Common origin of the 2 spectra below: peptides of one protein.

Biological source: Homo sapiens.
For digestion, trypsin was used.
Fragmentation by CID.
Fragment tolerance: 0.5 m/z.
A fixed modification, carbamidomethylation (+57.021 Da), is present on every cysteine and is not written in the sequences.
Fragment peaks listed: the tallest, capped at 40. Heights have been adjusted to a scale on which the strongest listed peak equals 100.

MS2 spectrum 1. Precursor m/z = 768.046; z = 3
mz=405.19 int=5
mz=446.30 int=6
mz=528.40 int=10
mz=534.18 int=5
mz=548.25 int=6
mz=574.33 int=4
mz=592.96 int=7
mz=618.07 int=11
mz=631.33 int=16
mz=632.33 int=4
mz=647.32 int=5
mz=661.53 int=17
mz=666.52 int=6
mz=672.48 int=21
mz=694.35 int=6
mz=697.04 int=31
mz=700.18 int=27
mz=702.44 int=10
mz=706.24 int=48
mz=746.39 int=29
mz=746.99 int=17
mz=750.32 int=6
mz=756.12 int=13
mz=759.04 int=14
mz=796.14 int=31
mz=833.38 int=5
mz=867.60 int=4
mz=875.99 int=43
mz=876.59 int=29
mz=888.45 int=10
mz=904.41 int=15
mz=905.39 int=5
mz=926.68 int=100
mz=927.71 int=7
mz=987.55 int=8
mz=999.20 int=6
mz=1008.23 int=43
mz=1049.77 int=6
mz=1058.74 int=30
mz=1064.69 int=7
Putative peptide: GETYTCVVAHEALPNRVTER
How sure: near certain, 99%
Peak annotations: 405.19 -> y3 | 528.40 -> y9²⁺ | 534.18 -> b5-H2O | 592.96 -> y10²⁺ | 618.07 -> y16³⁺ | 661.53 -> y11²⁺ | 672.48 -> y17³⁺ | 694.35 -> b6-H2O | 697.04 -> y12²⁺ | 706.24 -> y18³⁺ | 746.39 -> y13²⁺ | 756.12 -> b14-H2O²⁺ | 796.14 -> y14²⁺ | 875.99 -> y15²⁺ | 926.68 -> y16²⁺ | 1008.23 -> y17²⁺ | 1058.74 -> y18²⁺ | 1064.69 -> b19²⁺

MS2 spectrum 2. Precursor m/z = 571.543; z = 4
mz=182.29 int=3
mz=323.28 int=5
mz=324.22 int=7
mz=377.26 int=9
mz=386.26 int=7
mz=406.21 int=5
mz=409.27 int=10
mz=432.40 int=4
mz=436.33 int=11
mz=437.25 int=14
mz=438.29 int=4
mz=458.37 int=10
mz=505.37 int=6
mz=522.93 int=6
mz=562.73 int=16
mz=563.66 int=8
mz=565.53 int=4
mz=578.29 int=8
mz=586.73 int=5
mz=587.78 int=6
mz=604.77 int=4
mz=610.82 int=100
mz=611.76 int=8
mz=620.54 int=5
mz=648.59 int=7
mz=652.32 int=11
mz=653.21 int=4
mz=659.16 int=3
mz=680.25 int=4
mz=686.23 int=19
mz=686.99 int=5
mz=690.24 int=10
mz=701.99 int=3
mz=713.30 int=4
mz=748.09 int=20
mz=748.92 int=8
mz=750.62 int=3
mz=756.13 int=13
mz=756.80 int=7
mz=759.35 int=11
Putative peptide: QVLLPSKDVMQGTDEHVVCK
How sure: near certain, 99%
Peak annotations: 323.28 -> b3-H2O | 324.22 -> b3-NH3 | 406.21 -> y3 | 436.33 -> b4-H2O | 437.25 -> b4-NH3 | 438.29 -> b4-NH3 13C | 505.37 -> y4 | 586.73 -> y10²⁺ | 610.82 -> y16³⁺ | 652.32 -> y11²⁺ | 686.23 -> y18³⁺ | 701.99 -> y12²⁺ | 748.09 -> b14-H2O²⁺ | 759.35 -> y13²⁺

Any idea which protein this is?
Immunoglobulin heavy constant mu (IGHM, P01871).

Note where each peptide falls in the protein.
QVLLPSKDVMQGTDEHVVCK (70-89), GETYTCVVAHEALPNRVTER (408-427).

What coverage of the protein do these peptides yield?
Together they cover 40 out of 474 residues (8%).